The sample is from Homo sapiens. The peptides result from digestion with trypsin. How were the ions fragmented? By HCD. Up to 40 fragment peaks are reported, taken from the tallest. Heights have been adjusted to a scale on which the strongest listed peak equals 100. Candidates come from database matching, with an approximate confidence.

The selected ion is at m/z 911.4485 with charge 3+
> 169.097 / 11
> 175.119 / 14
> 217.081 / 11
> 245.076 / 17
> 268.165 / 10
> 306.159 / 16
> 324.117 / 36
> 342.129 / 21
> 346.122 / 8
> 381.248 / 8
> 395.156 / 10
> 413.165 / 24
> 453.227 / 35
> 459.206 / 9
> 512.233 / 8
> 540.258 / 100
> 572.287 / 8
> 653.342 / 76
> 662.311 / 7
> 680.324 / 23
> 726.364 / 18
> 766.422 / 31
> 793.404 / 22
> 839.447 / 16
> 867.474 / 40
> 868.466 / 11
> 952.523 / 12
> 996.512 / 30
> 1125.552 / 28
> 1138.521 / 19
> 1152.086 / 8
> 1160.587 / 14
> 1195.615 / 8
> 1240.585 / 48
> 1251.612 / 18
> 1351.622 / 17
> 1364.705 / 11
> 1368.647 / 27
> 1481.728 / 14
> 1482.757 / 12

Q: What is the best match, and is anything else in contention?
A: EDPAPGLLSEELLQDEETLLSFMR
ID confidence: firm
Other contenders: none close

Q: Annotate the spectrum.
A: 540.258 -> y4+, 653.342 -> y5+, 1240.585 -> y10+, 867.474 -> y7+, 324.117 -> b3-H2O+, 453.227 -> y3+, 766.422 -> y6+, 996.512 -> y8+, 1125.552 -> y9+, 1368.647 -> y11+, 413.165 -> b4+, 680.324 -> b7+, 793.404 -> b8+, 342.129 -> b3+, 1138.521 -> b11+, 1251.612 -> b12+, 245.076 -> b2+, 1351.622 -> y11-NH3+, 306.159 -> y2+, 1481.728 -> y12+, 175.119 -> y1+, 1160.587 -> y20++, 217.081 -> a2+, 169.097 -> int. PA, 1364.705 -> b13+, 395.156 -> b4-H2O+, 268.165 -> int. PGL, 459.206 -> int. LSEE, 1152.086 -> y20-NH3++, 346.122 -> int. SEE, 381.248 -> int. PGLL, 662.311 -> b7-H2O+

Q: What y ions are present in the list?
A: y1, y2, y3, y4, y5, y6, y7, y8, y9, y10, y11, y12 and y20.